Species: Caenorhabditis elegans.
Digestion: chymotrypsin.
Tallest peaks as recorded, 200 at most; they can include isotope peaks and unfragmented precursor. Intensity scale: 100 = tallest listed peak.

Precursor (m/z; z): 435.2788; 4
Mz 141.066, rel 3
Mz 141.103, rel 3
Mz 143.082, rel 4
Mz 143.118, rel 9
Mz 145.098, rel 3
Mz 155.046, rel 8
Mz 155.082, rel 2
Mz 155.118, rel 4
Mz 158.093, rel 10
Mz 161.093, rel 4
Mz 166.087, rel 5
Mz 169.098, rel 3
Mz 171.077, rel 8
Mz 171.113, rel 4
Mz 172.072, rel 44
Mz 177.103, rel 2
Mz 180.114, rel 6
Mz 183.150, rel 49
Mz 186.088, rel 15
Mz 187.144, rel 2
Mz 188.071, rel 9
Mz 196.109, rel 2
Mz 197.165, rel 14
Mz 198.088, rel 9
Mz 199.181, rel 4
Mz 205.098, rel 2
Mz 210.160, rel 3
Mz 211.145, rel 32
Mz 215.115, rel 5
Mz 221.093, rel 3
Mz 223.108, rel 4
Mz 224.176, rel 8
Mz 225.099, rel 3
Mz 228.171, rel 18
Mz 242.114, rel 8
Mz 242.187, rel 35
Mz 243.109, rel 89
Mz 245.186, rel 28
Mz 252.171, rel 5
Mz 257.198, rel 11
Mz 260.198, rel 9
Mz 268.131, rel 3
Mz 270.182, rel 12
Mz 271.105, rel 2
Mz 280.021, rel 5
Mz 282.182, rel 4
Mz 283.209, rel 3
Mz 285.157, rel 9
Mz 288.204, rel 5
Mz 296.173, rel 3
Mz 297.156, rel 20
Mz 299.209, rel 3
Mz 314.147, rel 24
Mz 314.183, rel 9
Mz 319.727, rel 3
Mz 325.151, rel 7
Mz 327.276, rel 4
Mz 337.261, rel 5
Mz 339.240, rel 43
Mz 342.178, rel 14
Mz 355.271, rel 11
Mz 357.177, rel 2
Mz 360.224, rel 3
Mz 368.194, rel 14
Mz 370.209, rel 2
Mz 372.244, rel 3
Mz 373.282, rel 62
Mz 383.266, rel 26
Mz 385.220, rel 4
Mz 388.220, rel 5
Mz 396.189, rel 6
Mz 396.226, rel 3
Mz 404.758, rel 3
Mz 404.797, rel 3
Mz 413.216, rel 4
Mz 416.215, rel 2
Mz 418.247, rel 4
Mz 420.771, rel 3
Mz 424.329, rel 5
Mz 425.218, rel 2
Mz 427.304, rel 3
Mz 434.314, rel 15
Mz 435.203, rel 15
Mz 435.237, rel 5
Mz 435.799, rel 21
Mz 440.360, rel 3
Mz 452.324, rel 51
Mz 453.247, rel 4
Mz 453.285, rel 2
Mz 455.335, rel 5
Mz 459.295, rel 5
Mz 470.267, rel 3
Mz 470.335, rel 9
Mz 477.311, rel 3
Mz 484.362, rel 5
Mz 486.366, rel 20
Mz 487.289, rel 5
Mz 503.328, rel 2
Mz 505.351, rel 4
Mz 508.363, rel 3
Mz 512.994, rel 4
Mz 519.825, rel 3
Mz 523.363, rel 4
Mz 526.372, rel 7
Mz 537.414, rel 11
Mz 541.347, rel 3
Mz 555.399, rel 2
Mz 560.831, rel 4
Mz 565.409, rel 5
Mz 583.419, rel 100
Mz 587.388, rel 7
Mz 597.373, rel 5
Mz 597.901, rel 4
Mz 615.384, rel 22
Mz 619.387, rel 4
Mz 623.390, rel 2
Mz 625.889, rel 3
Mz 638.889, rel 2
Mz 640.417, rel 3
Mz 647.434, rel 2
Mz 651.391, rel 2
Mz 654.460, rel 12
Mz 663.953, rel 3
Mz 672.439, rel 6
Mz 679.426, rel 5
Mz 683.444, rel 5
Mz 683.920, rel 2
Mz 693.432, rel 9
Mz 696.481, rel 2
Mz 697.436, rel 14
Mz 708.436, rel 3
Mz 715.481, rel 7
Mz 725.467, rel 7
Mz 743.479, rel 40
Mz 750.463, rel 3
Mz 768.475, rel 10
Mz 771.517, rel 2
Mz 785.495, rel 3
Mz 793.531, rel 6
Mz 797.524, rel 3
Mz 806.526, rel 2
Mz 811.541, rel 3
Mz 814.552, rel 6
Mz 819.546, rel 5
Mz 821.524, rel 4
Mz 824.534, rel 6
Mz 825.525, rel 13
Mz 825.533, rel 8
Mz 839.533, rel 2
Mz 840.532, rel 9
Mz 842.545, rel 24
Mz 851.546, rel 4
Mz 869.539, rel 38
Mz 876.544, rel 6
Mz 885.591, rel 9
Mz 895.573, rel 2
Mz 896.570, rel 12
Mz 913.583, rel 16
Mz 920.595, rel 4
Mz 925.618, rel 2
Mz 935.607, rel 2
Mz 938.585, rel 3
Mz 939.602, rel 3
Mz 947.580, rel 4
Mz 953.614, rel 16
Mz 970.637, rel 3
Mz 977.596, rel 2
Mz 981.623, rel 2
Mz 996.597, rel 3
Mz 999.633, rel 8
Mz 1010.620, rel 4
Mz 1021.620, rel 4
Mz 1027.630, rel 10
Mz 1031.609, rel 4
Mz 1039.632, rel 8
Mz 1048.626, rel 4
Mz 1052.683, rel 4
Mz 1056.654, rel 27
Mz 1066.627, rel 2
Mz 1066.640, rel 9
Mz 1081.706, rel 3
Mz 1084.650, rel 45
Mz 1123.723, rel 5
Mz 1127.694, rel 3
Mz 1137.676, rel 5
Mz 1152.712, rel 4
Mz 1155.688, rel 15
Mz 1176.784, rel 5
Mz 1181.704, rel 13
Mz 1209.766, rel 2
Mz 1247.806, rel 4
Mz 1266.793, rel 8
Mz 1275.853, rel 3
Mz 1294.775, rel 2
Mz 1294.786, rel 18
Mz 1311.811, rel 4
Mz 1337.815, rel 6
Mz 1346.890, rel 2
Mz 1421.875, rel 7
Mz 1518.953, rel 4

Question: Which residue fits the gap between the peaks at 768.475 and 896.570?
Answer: The interval measures 128.095 and matches lysine (K), residue mass 128.095.

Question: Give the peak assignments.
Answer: 245.186 -> y2+ | 373.282 -> y3+ | 187.144 -> y3++ | 486.366 -> y4+ | 583.419 -> y5+ | 654.460 -> y6+ | 970.637 -> y9+ | 243.109 -> b3+ | 314.147 -> b4+ | 413.216 -> b5+ | 768.475 -> b8+ | 896.570 -> b9+ | 1084.650 -> b11+ | 1155.688 -> b12+ | 355.271 -> y3-H2O+ | 824.534 -> y8-H2O+ | 953.614 -> y9-NH3+ | 477.311 -> y9-NH3++ | 1052.683 -> y10-NH3+ | 825.525 -> y16-NH3++ | 225.099 -> b3-H2O+ | 396.189 -> b5-NH3+ | 651.391 -> b7-H2O+ | 750.463 -> b8-H2O+ | 1066.640 -> b11-H2O+ | 1137.676 -> b12-H2O+ | 215.115 -> a3+ | 385.220 -> a5+ | 1056.654 -> a11+ | 1127.694 -> a12+ | 282.182 -> internal API | 285.157 -> internal NAV | 299.209 -> internal AVK | 339.240 -> internal PIK | 342.178 -> internal GNAV | 357.177 -> internal STAP | 388.220 -> internal KSTA | 427.304 -> internal AVKK | 452.324 -> internal PIKL | 455.335 -> internal VKKV | 484.362 -> internal KKVK

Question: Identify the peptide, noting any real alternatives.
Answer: AGNAVKKVKSTAPIKLL (confident)

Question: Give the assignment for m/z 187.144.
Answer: Identity of m/z 187.144: y3++ - the last 3 residues (KLL), charge 2+.